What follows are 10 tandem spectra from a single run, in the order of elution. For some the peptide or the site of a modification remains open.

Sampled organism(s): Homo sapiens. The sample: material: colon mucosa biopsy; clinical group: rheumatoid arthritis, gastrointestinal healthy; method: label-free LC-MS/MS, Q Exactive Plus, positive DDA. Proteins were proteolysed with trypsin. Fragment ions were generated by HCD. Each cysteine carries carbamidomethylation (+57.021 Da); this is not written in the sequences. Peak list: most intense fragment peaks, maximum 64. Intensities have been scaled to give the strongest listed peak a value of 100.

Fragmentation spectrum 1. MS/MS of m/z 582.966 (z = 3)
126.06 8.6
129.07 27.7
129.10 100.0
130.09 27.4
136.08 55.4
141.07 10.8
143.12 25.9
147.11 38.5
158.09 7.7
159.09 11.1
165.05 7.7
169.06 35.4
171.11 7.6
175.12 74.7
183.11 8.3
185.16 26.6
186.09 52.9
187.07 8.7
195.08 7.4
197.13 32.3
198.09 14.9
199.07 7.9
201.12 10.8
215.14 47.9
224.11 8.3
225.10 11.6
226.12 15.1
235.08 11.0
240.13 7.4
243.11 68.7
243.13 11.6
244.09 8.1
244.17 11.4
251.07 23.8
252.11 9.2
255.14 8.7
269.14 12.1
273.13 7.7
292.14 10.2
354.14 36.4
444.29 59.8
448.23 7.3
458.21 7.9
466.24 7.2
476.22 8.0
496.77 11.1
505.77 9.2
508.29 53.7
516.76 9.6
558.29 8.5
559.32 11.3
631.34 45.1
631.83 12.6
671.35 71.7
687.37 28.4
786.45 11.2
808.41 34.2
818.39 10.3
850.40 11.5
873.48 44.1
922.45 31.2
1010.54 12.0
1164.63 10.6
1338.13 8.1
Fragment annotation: 175.12 is y1 | 444.29 is y4 | 559.32 is y5 | 786.45 is y7 | 873.48 is y8 | 1010.54 is y9 | 505.77 is y9^2 | 1164.63 is y11 | 631.34 is y12^2 | 187.07 is b2 | 244.09 is b3 | 158.09 is y1-NH3 | 496.77 is y9-H2O^2 | 169.06 is b2-H2O | 354.14 is b4-H2O | 243.11 is int GGQ | 292.14 is int PGH | 476.22 is int PPGHS
Hits:
* EGGQLPPGHSVQDGVLR selected as M+1 [80%]
* EGGQ[Deamidated]LPPGHSVQDGVLR [10%]
The extra dalton could be deamidation or an isotope peak.
Species: Homo sapiens

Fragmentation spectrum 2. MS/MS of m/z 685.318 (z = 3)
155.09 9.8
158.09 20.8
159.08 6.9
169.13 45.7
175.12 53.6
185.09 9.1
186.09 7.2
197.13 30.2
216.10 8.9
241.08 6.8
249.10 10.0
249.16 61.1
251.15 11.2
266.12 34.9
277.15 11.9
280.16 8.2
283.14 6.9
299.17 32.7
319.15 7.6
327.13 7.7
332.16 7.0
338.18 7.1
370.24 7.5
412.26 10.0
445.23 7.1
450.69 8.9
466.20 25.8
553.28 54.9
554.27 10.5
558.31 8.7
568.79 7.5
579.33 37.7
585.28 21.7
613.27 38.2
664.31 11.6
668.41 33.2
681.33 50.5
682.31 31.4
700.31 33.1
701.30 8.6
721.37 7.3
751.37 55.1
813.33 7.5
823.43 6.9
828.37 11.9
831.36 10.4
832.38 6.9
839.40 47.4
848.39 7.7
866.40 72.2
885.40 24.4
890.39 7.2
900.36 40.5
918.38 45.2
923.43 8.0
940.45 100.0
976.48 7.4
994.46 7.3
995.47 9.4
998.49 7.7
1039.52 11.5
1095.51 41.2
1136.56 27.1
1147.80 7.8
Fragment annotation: 175.12 is y1 | 338.18 is y2 | 553.28 is y5 | 681.33 is y6 | 839.40 is y8 | 940.45 is y9 | 1039.52 is y10 | 1136.56 is y11 | 568.79 is y11^2 | 266.12 is b2 | 466.20 is b4 | 613.27 is b5 | 700.31 is b6 | 831.36 is b7 | 918.38 is b8 | 158.09 is y1-NH3 | 664.31 is y6-NH3 | 332.16 is y6-H2O^2 | 923.43 is y9-NH3 | 249.10 is b2-NH3 | 319.15 is b3-H2O | 682.31 is b6-H2O | 813.33 is b7-H2O | 900.36 is b8-H2O | 450.69 is b8-H2O^2 | 890.39 is a8 | 159.08 is int SA | 169.13 is int PV-CO | 185.09 is int SP | 186.09 is int QG | 197.13 is int PV | 216.10 is int GGT
Hits:
* HQAEFSMSPVTSAQGGTYR [99%]
Intensity explained: 59%; Species: Homo sapiens

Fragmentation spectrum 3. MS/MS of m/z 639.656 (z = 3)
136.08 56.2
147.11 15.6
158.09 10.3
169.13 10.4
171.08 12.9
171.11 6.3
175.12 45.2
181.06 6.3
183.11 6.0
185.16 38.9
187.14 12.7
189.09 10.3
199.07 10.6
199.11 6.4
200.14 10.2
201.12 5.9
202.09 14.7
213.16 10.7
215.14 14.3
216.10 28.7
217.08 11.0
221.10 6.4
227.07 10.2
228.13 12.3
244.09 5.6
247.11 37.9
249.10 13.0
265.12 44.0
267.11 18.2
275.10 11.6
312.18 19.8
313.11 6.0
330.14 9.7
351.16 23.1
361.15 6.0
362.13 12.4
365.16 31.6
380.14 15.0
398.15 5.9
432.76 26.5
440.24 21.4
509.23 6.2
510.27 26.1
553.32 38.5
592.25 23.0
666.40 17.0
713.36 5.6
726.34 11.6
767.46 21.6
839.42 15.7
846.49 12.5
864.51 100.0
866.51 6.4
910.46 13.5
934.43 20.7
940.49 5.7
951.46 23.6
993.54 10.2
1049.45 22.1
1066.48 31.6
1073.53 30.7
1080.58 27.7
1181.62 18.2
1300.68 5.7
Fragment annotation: 175.12 is y1 | 312.18 is y2 | 440.24 is y3 | 553.32 is y4 | 666.40 is y5 | 767.46 is y6 | 864.51 is y7 | 432.76 is y7^2 | 993.54 is y8 | 1080.58 is y9 | 1181.62 is y10 | 380.14 is b3 | 158.09 is y1-NH3 | 846.49 is y7-H2O | 275.10 is b2-H2O | 362.13 is b3-H2O | 265.12 is a2 | 171.08 is int TS-H2O | 171.11 is int PT-CO | 187.14 is int LT-CO | 189.09 is int TS | 199.07 is int SE-H2O | 199.11 is int PT | 200.14 is int NL-CO | 215.14 is int LT | 216.10 is int SQ | 217.08 is int SE | 228.13 is int NL | 330.14 is int SQN | 136.08 is imm Y
Hits:
* EYSQNLTSEPTLLQHR selected as M+1 [90%]
Intensity explained: 56%; Species: Homo sapiens

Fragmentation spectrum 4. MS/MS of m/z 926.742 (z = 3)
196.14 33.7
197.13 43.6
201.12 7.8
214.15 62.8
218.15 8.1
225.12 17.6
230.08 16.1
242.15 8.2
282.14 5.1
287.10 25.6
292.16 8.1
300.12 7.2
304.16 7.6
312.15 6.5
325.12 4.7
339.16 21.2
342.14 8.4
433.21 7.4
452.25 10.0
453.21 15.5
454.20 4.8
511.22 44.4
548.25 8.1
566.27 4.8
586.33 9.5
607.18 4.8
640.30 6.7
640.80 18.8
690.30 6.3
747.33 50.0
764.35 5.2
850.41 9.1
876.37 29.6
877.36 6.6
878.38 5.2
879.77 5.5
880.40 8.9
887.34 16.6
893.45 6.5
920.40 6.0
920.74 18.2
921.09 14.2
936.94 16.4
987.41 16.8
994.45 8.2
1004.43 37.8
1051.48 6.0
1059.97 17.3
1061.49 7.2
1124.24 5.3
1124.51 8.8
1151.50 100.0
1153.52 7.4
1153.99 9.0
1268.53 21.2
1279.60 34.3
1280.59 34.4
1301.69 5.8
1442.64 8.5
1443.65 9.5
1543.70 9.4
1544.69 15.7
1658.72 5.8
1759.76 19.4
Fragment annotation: 304.16 is y2 | 433.21 is y3 | 690.30 is y5 | 747.33 is y6 | 876.37 is y7 | 1004.43 is y8 | 1151.50 is y9 | 1279.60 is y10 | 640.30 is y10^2 | 1442.64 is y11 | 1543.70 is y12 | 1658.72 is y13 | 1759.76 is y14 | 880.40 is y14^2 | 936.94 is y15^2 | 994.45 is y16^2 | 1059.97 is y17^2 | 1153.99 is y19^2 | 1268.53 is y22^2 | 242.15 is b2 | 987.41 is y8-NH3 | 225.12 is b2-NH3 | 282.14 is b3-NH3 | 339.16 is b4-NH3 | 453.21 is b5-H2O | 454.20 is b5-NH3 | 511.22 is b6-NH3 | 887.34 is b9-H2O | 878.38 is b16-H2O^2 | 214.15 is a2 | 920.40 is p-H2O^3 | 920.74 is p-NH3^3 | 230.08 is int GGD | 287.10 is int GGDG | 292.16 is int YK | 1280.59 is y10+i | 1443.65 is y11+i | 1544.69 is y12+i
Hits:
* QIGGDGMMDITDTYKFQEGQEEER selected as M+1 [90%]
Intensity explained: 74%; Species: Homo sapiens

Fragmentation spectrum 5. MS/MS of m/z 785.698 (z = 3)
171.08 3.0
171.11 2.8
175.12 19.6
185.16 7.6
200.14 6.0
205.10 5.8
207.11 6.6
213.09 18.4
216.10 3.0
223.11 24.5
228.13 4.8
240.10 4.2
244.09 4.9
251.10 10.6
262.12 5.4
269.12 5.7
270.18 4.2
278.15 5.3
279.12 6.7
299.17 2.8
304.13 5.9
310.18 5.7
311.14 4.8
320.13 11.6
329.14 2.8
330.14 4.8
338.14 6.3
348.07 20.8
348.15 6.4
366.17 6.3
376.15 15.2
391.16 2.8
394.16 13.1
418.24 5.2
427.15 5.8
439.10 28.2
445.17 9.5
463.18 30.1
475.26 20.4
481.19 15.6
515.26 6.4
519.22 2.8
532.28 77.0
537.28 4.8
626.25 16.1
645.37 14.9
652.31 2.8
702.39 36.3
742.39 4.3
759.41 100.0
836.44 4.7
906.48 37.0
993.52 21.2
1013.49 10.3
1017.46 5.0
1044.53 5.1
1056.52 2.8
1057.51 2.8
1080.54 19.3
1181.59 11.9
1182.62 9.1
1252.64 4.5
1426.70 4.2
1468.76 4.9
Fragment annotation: 175.12 is y1 | 418.24 is y4 | 475.26 is y5 | 532.28 is y6 | 645.37 is y7 | 702.39 is y8 | 759.41 is y9 | 906.48 is y10 | 993.52 is y11 | 1080.54 is y12 | 1181.59 is y13 | 1252.64 is y14 | 1426.70 is y16 | 515.26 is y6-NH3 | 742.39 is y9-NH3 | 171.11 is int GL | 205.10 is int FG | 216.10 is int QS | 223.11 is int SY-CO | 228.13 is int GGL | 251.10 is int SY | 262.12 is int FGG | 320.13 is int SYS-H2O | 338.14 is int SYS
Hits:
* [Carbamyl]-TSYSYRQSSATSSFGGLGGGSVR [90%]
Intensity explained: 58%; Species: Homo sapiens

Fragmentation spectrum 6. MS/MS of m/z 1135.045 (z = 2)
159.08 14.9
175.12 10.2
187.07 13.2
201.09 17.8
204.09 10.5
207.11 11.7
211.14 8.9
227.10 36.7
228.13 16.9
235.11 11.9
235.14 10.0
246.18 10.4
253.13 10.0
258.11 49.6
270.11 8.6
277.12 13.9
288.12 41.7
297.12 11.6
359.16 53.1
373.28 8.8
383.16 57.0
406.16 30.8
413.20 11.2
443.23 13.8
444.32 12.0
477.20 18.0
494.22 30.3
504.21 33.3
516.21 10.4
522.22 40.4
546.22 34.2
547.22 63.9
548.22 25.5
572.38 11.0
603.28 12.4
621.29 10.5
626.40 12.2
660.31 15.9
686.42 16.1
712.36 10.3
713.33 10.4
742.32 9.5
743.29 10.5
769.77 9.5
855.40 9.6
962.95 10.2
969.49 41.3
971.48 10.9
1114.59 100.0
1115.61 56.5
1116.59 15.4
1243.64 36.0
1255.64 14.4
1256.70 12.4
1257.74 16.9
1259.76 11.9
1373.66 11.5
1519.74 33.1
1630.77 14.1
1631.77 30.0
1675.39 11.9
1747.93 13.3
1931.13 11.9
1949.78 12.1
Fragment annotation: 373.28 is y3 | 444.32 is y4 | 572.38 is y5 | 686.42 is y6 | 1114.59 is y10 | 1243.64 is y11 | 1519.74 is y13 | 159.08 is b2 | 288.12 is b3 | 359.16 is b4 | 522.22 is b5 | 621.29 is b6 | 1630.77 is y14-NH3 | 270.11 is b3-H2O | 504.21 is b5-H2O | 603.28 is b6-H2O | 494.22 is a5 | 258.11 is int GEA | 406.16 is int FEE | 1631.77 is y14-NH3+i
Hits:
* TGEAYVQFEEPEMANQALLK selected as M+1 [85%]
Intensity explained: 43%; Species: Homo sapiens

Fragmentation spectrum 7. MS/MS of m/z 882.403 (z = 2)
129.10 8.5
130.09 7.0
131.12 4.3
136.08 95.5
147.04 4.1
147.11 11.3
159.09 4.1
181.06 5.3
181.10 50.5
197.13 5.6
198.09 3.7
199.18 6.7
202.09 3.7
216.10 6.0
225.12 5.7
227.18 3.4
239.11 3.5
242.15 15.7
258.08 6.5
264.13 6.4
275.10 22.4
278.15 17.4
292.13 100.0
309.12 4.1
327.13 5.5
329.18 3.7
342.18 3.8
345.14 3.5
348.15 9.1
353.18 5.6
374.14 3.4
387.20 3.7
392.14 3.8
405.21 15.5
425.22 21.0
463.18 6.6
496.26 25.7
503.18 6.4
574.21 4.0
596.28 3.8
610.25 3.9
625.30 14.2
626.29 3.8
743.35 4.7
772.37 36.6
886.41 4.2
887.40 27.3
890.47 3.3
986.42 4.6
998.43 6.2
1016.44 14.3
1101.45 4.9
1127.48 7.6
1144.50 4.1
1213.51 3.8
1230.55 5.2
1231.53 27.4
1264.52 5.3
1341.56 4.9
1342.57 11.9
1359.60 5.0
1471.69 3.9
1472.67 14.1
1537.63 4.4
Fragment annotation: 147.11 is y1 | 278.15 is y2 | 425.22 is y3 | 496.26 is y4 | 625.30 is y5 | 772.37 is y6 | 887.40 is y7 | 1016.44 is y8 | 1144.50 is y9 | 1231.53 is y10 | 1359.60 is y11 | 1472.67 is y12 | 292.13 is b2 | 405.21 is b3 | 129.10 is y1-H2O | 130.09 is y1-NH3 | 998.43 is y8-H2O | 1127.48 is y9-NH3 | 1342.57 is y11-NH3 | 275.10 is b2-NH3 | 387.20 is b3-H2O | 264.13 is a2 | 198.09 is int QS-H2O | 216.10 is int QS | 242.15 is int QL | 327.13 is int SQE-H2O | 329.18 is int LQS | 345.14 is int SQE | 348.15 is int FEA | 374.14 is int EN[Deamidated]F-H2O | 392.14 is int EN[Deamidated]F | 463.18 is int N[Deamidated]FEA | 136.08 is imm Y
Hits:
* YQLQSQEN[Deamidated]FEAFMK [99%]
Intensity explained: 75%; Species: Homo sapiens

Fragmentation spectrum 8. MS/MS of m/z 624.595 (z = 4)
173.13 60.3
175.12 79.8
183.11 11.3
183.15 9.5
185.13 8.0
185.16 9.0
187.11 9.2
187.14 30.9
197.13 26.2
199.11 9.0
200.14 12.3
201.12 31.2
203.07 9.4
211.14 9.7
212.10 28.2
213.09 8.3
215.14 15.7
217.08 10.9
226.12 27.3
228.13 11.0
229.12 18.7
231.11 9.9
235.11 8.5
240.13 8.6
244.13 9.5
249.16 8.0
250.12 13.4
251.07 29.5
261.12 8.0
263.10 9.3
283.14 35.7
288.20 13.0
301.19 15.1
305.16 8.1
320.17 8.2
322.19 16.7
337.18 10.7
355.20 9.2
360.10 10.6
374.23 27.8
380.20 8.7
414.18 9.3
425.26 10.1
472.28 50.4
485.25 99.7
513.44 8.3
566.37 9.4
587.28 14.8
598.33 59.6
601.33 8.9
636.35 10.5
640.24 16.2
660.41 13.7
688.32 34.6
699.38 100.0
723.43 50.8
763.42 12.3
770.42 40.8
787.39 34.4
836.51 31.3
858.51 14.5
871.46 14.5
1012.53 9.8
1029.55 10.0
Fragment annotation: 175.12 is y1 | 322.19 is y2 | 485.25 is y3 | 598.33 is y4 | 699.38 is y5 | 770.42 is y6 | 871.46 is y7 | 1029.55 is y9 | 201.12 is b2 | 688.32 is b6 | 787.39 is b7 | 305.16 is y2-NH3 | 1012.53 is y9-NH3 | 183.11 is b2-H2O | 173.13 is a2 | 183.15 is int LP-CO | 187.14 is int TL-CO | 197.13 is int PV | 211.14 is int LP | 215.14 is int TL | 244.13 is int KD | 355.20 is int PVGT | 360.10 is int DED
Hits:
* SLKDEDVLQKLPVGTTATLYFR selected as M+1 [90%]
Intensity explained: 53%; Species: Homo sapiens

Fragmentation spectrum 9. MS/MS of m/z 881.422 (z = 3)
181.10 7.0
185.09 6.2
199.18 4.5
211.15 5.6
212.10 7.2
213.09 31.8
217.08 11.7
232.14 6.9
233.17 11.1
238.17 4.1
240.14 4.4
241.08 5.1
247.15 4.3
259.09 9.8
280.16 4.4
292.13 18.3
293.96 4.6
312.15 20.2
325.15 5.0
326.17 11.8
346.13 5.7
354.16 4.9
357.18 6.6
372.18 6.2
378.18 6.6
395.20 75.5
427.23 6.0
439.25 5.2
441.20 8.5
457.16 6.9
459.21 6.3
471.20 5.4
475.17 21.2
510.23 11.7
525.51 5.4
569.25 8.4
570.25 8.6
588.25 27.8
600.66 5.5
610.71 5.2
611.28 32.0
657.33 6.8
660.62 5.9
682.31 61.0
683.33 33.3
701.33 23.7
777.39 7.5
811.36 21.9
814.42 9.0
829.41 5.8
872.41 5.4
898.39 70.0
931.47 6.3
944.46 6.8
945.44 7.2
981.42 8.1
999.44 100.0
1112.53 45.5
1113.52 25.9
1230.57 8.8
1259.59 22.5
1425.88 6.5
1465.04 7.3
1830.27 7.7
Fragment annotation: 232.14 is y2 | 395.20 is y3 | 510.23 is y4 | 611.28 is y5 | 682.31 is y6 | 811.36 is y7 | 898.39 is y8 | 999.44 is y9 | 1112.53 is y10 | 1259.59 is y11 | 459.21 is b4 | 588.25 is b5 | 701.33 is b6 | 814.42 is b7 | 378.18 is y3-NH3 | 981.42 is y9-H2O | 312.15 is b3-H2O | 441.20 is b4-H2O | 570.25 is b5-H2O | 683.33 is b6-H2O | 185.09 is int PD-CO | 212.10 is int NP | 213.09 is int PD | 217.08 is int SE | 241.08 is int EE-H2O | 259.09 is int EE | 326.17 is int PDL | 346.13 is int SEE | 354.16 is int EEI-H2O | 357.18 is int LEN | 372.18 is int EEI | 475.17 is int SEEE
Hits:
* LSEEEILENPDLFLTSEATDYGR selected as M+1 [85%]
Intensity explained: 76%; Species: Homo sapiens

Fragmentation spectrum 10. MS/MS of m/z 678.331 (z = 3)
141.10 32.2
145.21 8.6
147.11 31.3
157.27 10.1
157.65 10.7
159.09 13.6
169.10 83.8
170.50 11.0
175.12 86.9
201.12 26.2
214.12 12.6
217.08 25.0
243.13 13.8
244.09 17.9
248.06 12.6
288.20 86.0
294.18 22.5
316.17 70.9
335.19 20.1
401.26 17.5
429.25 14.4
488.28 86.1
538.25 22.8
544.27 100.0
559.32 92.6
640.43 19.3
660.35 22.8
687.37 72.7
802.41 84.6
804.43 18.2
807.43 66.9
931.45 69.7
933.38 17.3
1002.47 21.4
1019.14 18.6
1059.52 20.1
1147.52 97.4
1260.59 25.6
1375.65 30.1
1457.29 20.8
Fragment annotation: 175.12 is y1 | 288.20 is y2 | 488.28 is y4 | 559.32 is y5 | 687.37 is y6 | 802.41 is y7 | 931.45 is y8 | 1147.52 is y10 | 1260.59 is y11 | 1375.65 is y12 | 335.19 is y6-H2O^2 | 141.10 is int PA-CO | 169.10 is int PA | 201.12 is int IS | 217.08 is int SE | 243.13 is int EL | 244.09 is int DQ | 316.17 is int PAF | 429.25 is int PAFI | 544.27 is int PAFID
Hits:
* [Carbamyl]-SVPAFIDISEEDQAAELR [99%]
Intensity explained: 74%; Species: Homo sapiens